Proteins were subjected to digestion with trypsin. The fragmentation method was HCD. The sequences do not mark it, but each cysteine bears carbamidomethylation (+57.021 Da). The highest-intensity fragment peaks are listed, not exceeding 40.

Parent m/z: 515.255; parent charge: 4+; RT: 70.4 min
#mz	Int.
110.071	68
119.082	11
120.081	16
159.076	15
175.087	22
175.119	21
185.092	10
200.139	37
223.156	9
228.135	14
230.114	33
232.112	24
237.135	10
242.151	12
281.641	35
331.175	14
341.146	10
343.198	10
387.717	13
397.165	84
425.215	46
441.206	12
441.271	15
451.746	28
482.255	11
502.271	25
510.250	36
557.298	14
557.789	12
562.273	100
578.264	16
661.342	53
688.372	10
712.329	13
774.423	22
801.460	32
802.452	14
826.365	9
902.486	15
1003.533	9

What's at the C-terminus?
R, arginine.

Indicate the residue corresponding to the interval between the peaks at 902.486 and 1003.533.
A difference of 101.047 is observed; it matches threonine (T), residue mass 101.048.

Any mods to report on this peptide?
Yes, list oxidation on W5.

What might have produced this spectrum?
1. CVHIW(+15.99)NTQTGALVHSYR [0.90]

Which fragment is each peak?
H immonium = 110.07, internal TG = 159.08, y1+ = 175.12, internal TQ = 230.11, a2+ = 232.11, internal VH = 237.14, internal GAL = 242.15, y4++ = 281.64, y5++ = 331.18, internal TGAL = 343.20, y6++ = 387.72, b3+ = 397.17, y3+ = 425.22, y8++ = 451.75, a4+ = 482.26, y9++ = 502.27, b4+ = 510.25, y10-H2O++ = 557.30, y10-NH3++ = 557.79, y4+ = 562.27, y5+ = 661.34, b5+ = 712.33, y6+ = 774.42, b6+ = 826.37, y8+ = 902.49, y9+ = 1003.53

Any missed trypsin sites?
No, none.

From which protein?
F-box-like/WD repeat-containing protein TBL1XR1 (Tbl1xr1, Q8BHJ5), residues 465 to 481.

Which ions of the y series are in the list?
y1, y3, y4, y5, y6, y8 and y9.

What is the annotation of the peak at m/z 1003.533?
m/z 1003.533 is identified as y9+, representing the last 9 residues (TGALVHSYR), charge 1+.